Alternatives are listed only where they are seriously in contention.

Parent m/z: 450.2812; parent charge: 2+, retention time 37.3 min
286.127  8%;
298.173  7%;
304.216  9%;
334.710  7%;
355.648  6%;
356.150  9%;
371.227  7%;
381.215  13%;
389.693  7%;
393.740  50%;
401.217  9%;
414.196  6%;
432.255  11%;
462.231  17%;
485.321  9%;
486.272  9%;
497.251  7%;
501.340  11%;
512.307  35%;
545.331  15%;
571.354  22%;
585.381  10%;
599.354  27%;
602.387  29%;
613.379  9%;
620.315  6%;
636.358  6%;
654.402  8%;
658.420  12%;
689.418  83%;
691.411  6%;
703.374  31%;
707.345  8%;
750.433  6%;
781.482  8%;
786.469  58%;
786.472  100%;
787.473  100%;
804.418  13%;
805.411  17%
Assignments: 298.173 = b3 | 371.227 = y4-NH3 | 381.215 = b4-H2O | 393.740 = y8^2 | 501.340 = y5 | 512.307 = b5 | 602.387 = y6 | 689.418 = y7 | 786.472 = y8 | 787.473 = y8 13C
Assignment: IPSTLIAGK, 0.99
Modifications: none; Formula: C41H74N10O12; Precursor mass error: -1.0 ppm; Matched intensity: 54%; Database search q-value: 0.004; Order not fixed by the main ion series: I6-K9

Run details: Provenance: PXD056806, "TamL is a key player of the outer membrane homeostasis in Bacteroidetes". Organism(s): Flavobacterium johnsoniae. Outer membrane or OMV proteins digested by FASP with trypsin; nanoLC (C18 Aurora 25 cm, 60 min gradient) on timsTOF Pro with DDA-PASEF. Sample details: medium: CYE medium. The protease here was trypsin. Which instrument? timsTOF Pro.